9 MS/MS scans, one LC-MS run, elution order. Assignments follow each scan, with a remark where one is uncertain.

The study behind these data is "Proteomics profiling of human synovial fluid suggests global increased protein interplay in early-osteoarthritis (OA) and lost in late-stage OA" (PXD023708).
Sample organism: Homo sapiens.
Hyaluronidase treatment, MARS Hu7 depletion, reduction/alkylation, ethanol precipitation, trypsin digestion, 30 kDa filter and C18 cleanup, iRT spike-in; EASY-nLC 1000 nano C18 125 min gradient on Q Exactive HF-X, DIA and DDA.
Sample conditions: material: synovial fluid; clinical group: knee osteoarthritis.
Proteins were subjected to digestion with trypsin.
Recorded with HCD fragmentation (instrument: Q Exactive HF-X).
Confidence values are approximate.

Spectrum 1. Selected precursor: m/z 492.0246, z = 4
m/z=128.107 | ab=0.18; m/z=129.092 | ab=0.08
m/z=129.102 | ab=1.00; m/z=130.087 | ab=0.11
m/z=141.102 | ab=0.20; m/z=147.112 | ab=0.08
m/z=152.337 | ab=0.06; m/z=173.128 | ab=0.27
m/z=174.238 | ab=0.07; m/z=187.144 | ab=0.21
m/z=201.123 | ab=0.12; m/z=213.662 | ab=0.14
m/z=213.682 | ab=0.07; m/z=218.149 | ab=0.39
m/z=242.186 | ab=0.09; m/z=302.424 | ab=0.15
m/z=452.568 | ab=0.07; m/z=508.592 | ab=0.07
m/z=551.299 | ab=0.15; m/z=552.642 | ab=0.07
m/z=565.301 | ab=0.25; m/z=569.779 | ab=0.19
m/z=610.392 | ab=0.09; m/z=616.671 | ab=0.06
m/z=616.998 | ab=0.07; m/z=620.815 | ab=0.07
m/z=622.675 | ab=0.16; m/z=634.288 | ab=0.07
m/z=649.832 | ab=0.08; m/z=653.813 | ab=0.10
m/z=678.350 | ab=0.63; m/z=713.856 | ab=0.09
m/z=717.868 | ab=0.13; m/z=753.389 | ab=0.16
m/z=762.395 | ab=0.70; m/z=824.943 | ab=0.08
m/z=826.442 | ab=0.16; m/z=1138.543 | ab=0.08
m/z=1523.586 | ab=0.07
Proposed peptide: VTIKPAPETEK[+57.0215]RPQDAK
Assignment confidence: 60%
Alternative assignments: VTIKPAPETE[+57.0215]KRPQDAK, probability 5%; VTIKPAPETEKRPQD[+57.0215]AK, probability 5%
Interpreted peaks (first sequence):
  147.112 y_1
  218.149 y_2
  565.301 y_9²⁺
  678.350 y_11²⁺
  452.568 y_11³⁺
  713.856 y_12²⁺
  762.395 y_13²⁺
  508.592 y_13³⁺
  826.442 y_14²⁺
  551.299 y_14³⁺
  622.675 y_16³⁺
  201.123 b_2
  610.392 b_6
  129.102 y_1-H2O
  130.087 y_1-NH3
  620.815 y_10-H2O²⁺
  753.389 y_13-H2O²⁺
  173.128 a_2
  242.186 int. IK

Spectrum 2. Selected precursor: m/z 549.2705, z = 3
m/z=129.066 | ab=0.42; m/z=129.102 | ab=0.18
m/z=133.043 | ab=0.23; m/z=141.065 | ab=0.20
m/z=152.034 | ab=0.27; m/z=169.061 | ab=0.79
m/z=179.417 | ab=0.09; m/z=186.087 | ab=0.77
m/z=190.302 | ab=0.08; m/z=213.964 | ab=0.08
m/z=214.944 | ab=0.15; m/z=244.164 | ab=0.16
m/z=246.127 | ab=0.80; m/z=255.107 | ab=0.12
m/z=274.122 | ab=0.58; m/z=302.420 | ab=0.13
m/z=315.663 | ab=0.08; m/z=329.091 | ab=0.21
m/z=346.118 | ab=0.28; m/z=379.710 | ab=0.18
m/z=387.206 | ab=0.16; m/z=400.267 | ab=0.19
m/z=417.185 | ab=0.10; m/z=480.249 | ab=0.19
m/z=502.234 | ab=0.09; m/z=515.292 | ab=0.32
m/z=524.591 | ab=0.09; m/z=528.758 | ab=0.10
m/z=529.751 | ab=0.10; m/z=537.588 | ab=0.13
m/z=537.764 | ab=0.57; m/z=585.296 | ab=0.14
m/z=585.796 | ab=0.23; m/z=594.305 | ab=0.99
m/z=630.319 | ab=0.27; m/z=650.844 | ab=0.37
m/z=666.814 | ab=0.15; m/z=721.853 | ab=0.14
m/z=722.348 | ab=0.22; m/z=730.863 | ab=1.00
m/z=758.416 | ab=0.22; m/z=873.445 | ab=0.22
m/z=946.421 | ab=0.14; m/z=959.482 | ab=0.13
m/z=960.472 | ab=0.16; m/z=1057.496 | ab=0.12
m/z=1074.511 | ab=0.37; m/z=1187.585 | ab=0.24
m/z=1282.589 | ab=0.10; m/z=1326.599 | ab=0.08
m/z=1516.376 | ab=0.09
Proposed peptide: GQC[+57.0215]IINSN[+0.9840]KDDRPK
Assignment confidence: 85%
Alternative assignments: GQC[+57.0215]IIN[+0.9840]SNKDDRPK, probability 10%
Monoisotopic mass: 1644.7890 Da; Order not fixed by the main ion series: G1-Q2, P13-K14
Interpreted peaks (first sequence):
  244.164 y_2
  400.267 y_3
  515.292 y_4
  630.319 y_5
  315.663 y_5²⁺
  758.416 y_6
  379.710 y_6²⁺
  873.445 y_7
  960.472 y_8
  1074.511 y_9
  537.764 y_9²⁺
  1187.585 y_10
  594.305 y_10²⁺
  650.844 y_11²⁺
  730.863 y_12²⁺
  186.087 b_2
  346.118 b_3
  129.102 y_1-H2O
  1057.496 y_9-NH3
  528.758 y_9-H2O²⁺
  585.296 y_10-H2O²⁺
  585.796 y_10-NH3²⁺
  721.853 y_12-H2O²⁺
  722.348 y_12-NH3²⁺
  169.061 b_2-NH3
  329.091 b_3-NH3
  246.127 int. C[+57.0215]I-CO
  274.122 int. C[+57.0215]I
  387.206 int. C[+57.0215]II
  133.043 imm(C(cam))

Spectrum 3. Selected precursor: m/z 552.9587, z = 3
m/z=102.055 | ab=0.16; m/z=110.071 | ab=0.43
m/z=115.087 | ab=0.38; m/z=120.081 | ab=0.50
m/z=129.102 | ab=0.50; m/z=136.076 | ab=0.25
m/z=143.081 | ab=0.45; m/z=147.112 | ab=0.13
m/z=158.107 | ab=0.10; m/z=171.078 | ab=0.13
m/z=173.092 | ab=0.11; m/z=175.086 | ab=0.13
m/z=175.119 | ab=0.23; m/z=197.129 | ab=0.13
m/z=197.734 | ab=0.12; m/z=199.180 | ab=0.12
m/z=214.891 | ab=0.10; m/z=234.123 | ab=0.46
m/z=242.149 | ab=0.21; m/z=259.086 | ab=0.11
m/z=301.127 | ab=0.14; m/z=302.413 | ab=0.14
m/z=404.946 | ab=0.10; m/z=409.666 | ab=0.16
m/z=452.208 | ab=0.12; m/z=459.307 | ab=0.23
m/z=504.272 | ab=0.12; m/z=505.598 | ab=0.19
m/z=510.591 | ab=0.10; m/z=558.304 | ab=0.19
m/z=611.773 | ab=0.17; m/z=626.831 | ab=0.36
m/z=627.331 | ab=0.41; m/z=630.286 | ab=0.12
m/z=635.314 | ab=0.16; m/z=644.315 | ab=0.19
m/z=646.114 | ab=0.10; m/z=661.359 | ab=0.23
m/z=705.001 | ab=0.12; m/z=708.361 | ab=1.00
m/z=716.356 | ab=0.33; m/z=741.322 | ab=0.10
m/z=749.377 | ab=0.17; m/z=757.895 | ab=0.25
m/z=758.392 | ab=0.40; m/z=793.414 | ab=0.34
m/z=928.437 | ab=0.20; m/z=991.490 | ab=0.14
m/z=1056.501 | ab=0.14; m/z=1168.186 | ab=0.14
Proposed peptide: AAVYHH[+57.0215]FISDGVRK
Assignment confidence: 65%
Interpreted peaks:
  147.112 y_1
  459.307 y_4
  661.359 y_6
  558.304 y_9²⁺
  626.831 y_10²⁺
  708.361 y_11²⁺
  757.895 y_12²⁺
  505.598 y_12³⁺
  793.414 y_13²⁺
  143.081 b_2
  242.149 b_3
  129.102 y_1-H2O
  749.377 y_12-NH3²⁺
  115.087 a_2
  301.127 int. YH
  110.071 imm(H)
  120.081 imm(F)
  136.076 imm(Y)
  627.331 y_10²⁺+i
  758.392 y_12²⁺+i

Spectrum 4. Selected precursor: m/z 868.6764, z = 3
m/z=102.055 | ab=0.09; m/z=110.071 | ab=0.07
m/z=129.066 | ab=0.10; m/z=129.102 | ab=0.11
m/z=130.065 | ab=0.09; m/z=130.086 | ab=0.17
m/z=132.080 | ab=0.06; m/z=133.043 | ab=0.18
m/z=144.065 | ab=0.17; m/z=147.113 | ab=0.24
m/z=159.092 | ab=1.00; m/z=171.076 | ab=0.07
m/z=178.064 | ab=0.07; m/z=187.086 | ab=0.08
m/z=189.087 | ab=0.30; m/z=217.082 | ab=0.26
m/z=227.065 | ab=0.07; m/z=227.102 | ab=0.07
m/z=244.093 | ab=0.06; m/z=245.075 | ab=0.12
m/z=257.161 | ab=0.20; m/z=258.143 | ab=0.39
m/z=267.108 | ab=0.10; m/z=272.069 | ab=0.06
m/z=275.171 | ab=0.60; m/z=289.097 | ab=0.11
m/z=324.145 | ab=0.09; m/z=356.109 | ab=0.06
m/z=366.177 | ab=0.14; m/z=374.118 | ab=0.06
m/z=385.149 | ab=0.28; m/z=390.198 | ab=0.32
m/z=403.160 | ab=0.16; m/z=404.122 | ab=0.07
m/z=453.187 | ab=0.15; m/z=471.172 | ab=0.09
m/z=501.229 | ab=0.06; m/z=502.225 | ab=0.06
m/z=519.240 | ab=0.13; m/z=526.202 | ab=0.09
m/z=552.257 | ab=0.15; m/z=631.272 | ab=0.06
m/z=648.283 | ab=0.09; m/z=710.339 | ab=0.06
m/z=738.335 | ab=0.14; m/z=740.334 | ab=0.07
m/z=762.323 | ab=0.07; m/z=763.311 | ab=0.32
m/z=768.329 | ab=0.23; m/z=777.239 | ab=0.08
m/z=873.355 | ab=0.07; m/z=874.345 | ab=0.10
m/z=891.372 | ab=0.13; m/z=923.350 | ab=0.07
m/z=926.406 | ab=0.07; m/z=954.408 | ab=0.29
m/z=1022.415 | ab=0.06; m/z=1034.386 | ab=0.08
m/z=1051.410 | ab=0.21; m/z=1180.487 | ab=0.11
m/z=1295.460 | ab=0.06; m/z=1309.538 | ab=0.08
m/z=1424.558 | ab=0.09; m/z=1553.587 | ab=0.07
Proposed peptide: DTWVEHWPEEDEC[+57.0215]QDEEN[+0.9840]QK
Assignment confidence: 99%
Monoisotopic mass: 2603.0031 Da; Order not fixed by the main ion series: D1-T2, P8-E9
Interpreted peaks:
  147.113 y_1
  275.171 y_2
  390.198 y_3
  519.240 y_4
  648.283 y_5
  763.311 y_6
  891.372 y_7
  1051.410 y_8
  526.202 y_8²⁺
  1295.460 y_10
  217.082 b_2
  403.160 b_3
  502.225 b_4
  631.272 b_5
  768.329 b_6
  954.408 b_7
  1180.487 b_9
  1309.538 b_10
  1424.558 b_11
  129.102 y_1-H2O
  130.086 y_1-NH3
  257.161 y_2-H2O
  258.143 y_2-NH3
  187.086 y_3-NH3²⁺
  501.229 y_4-H2O
  873.355 y_7-H2O
  874.345 y_7-NH3
  1034.386 y_8-NH3
  385.149 b_3-H2O
  189.087 a_2
  740.334 a_6
  227.065 int. ED-H2O
  227.102 int. PE
  244.093 int. QD
  245.075 int. ED
  267.108 int. EH
  289.097 int. C[+57.0215]Q
  324.145 int. HW
  356.109 int. EED-H2O
  366.177 int. VEH
  374.118 int. EED
  404.122 int. C[+57.0215]QD
  453.187 int. EHW
  471.172 int. PEED
  552.257 int. WVEH
  102.055 imm(E)
  110.071 imm(H)
  133.043 imm(C(cam))
  159.092 imm(W)

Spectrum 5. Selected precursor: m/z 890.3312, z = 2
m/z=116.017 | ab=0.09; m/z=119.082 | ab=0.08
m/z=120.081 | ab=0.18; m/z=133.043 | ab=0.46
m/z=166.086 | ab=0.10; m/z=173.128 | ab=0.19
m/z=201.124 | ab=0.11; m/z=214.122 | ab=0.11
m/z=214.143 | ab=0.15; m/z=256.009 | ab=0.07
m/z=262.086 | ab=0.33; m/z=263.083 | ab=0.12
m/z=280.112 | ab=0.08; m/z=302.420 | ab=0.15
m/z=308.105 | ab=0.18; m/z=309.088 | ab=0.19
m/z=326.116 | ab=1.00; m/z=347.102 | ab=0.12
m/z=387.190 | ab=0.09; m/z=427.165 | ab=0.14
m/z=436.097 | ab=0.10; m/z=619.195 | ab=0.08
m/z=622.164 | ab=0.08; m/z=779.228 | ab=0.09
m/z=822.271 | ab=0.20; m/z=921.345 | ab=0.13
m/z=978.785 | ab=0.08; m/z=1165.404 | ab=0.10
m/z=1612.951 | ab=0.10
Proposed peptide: SLGEC[+57.0215]C[+57.0215]DVEDSTTC[+57.0215]F
Assignment confidence: 99%
Monoisotopic mass: 1778.6434 Da; Order not fixed by the main ion series: S1-L2, G3-E4, C5-D7, E9-D10, S11-T12
Interpreted peaks:
  166.086 y_1
  326.116 y_2
  427.165 y_3
  201.124 b_2
  387.190 b_4
  822.271 b_7
  921.345 b_8
  1165.404 b_10
  308.105 y_2-H2O
  173.128 a_2
  262.086 int. TC[+57.0215]
  347.102 int. GEC[+57.0215]
  436.097 int. C[+57.0215]C[+57.0215]D
  120.081 imm(F)
  133.043 imm(C(cam))

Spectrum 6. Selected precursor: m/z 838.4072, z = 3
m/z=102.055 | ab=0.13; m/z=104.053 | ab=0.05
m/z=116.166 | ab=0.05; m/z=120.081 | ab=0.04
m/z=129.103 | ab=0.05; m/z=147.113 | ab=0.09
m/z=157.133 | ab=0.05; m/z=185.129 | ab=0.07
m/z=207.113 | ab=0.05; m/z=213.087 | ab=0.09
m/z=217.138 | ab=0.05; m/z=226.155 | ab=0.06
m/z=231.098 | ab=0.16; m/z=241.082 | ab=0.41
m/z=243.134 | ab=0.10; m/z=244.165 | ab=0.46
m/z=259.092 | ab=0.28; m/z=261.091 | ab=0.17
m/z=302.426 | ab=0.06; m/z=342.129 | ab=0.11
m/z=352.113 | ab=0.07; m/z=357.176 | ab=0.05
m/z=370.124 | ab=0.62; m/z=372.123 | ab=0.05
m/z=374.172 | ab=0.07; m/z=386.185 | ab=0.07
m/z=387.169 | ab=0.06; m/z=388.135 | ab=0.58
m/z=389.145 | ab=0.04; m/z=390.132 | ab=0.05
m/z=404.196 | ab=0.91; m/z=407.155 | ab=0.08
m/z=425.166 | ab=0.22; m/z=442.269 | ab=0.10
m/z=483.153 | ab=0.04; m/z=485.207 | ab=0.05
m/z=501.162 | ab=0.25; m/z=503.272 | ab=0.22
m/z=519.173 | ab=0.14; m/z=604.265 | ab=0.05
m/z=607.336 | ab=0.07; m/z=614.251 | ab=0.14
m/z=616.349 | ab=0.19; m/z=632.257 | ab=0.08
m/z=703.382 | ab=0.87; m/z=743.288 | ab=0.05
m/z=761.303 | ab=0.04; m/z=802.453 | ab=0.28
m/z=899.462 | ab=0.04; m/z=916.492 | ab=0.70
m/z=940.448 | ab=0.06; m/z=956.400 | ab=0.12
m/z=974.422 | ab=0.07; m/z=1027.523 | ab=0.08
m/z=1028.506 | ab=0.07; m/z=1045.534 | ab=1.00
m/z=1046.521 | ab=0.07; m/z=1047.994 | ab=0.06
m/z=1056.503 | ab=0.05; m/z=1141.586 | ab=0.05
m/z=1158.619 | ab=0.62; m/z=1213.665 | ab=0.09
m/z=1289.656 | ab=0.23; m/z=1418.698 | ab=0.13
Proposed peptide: IASFSQN[+0.9840]C[+57.0215]DIYPGKDFVQPPTK
Assignment confidence: 30%
Interpreted peaks:
  147.113 y_1
  442.269 y_4
  1213.665 y_11
  607.336 y_11²⁺
  940.448 y_16²⁺
  1047.994 y_18²⁺
  185.129 b_2
  129.103 y_1-H2O
  157.133 a_2
  244.165 a_3
  120.081 imm(F)

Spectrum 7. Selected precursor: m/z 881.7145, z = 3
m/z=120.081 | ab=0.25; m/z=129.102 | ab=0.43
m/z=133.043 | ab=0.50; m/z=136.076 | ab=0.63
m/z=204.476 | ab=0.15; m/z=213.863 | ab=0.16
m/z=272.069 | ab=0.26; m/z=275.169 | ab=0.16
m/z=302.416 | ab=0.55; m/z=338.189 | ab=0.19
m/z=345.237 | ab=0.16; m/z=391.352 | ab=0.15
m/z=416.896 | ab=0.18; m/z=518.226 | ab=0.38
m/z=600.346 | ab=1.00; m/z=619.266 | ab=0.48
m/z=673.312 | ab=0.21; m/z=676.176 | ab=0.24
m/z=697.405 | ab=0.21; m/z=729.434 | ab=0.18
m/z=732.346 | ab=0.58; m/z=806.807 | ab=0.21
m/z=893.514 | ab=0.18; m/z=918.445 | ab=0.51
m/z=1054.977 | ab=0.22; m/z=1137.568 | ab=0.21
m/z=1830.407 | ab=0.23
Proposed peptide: NSDKDIFGDAC[+57.0215]DNC[+57.0215]LSVLNN[+0.9840]DQK
Assignment confidence: 45%
Alternative assignments: NSDKDIFGDAC[+57.0215]DNC[+57.0215]LSVLN[+0.9840]NDQK, probability 45%
Interpreted peaks (first sequence):
  275.169 y_2
  619.266 y_5
  732.346 y_6
  918.445 y_8
  673.312 b_6
  806.807 b_14²⁺
  129.102 y_1-H2O
  120.081 imm(F)
  133.043 imm(C(cam))

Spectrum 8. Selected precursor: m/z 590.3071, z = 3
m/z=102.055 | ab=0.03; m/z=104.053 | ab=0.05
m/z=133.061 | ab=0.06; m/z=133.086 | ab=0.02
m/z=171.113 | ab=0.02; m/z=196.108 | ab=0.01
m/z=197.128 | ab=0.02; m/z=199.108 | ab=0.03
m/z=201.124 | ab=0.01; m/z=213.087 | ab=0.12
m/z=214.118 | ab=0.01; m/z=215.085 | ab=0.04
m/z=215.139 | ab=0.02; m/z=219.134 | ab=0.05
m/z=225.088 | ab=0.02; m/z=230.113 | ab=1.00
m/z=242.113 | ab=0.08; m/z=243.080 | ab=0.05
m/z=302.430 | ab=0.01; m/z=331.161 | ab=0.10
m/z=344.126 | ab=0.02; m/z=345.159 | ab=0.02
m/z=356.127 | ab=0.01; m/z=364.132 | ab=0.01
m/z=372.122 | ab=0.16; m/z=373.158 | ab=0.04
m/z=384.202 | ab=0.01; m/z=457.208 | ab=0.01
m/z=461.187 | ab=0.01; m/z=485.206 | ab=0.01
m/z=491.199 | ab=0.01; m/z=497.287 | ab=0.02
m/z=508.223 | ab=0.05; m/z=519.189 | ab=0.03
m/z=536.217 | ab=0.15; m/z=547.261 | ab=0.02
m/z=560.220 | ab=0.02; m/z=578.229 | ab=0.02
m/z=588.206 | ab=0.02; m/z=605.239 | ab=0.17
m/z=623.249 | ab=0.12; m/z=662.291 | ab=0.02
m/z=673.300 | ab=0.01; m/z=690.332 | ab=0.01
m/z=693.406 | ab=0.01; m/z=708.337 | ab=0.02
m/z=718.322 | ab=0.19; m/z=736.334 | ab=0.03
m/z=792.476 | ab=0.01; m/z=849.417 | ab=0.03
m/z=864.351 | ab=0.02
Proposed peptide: VHFLPVVISDN[+0.9840]GMPSR
Assignment confidence: 85%
Monoisotopic mass: 1767.8978 Da; Order not fixed by the main ion series: V1-F3, P5-V6, S9-D10, G12-R16
Interpreted peaks:
  547.261 y_5
  662.291 y_6
  864.351 y_8
  384.202 b_3
  497.287 b_4
  693.406 b_6
  792.476 b_7
  104.053 imm(M)

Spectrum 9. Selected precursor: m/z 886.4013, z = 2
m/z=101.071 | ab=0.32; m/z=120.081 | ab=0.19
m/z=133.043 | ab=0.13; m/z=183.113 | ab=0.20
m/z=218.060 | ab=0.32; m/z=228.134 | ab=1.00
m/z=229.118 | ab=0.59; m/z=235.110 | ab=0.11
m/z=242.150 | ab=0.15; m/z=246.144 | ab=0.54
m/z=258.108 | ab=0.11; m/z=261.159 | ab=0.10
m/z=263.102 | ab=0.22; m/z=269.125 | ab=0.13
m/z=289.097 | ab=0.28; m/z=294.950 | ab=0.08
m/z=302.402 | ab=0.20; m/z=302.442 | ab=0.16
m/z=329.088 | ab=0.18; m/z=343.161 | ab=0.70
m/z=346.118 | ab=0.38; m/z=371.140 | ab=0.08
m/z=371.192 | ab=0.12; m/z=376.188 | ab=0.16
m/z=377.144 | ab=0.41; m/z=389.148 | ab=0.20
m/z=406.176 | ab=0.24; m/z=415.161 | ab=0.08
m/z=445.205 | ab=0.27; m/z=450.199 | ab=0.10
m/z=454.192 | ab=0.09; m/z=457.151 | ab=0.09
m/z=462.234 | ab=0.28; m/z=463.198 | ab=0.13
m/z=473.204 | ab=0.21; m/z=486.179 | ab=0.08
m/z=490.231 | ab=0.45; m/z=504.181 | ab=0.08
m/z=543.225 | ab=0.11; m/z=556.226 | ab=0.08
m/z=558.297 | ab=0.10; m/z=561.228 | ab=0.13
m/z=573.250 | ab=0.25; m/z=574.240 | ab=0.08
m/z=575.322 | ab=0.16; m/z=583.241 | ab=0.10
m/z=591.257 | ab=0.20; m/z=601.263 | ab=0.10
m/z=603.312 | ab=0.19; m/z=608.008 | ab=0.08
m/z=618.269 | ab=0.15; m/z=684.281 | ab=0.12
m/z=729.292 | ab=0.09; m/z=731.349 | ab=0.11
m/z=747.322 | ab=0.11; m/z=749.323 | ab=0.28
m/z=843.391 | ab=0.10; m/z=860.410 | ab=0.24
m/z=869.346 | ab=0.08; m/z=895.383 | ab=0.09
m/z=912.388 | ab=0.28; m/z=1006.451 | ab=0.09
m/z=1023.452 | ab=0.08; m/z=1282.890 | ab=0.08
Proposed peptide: LNDFLQEYGTQGC[+57.0215]QV
Assignment confidence: 99%
Monoisotopic mass: 1770.7883 Da; Order not fixed by the main ion series: L1-N2, Q6-E7, G9-T10, Q14-V15
Interpreted peaks:
  246.144 y_2
  406.176 y_3
  463.198 y_4
  591.257 y_5
  749.323 y_7
  912.388 y_8
  228.134 b_2
  343.161 b_3
  490.231 b_4
  603.312 b_5
  860.410 b_7
  229.118 y_2-NH3
  389.148 y_3-NH3
  473.204 b_4-NH3
  843.391 b_7-NH3
  1006.451 b_8-NH3
  462.234 a_4
  575.322 a_5
  218.060 int. GC[+57.0215]
  242.150 int. LQ
  258.108 int. QE
  261.159 int. FL
  263.102 int. DF
  289.097 int. C[+57.0215]Q
  346.118 int. QGC[+57.0215]
  371.192 int. LQE
  376.188 int. DFL
  377.144 int. NDF
  450.199 int. YGTQ
  101.071 imm(Q)
  120.081 imm(F)
  133.043 imm(C(cam))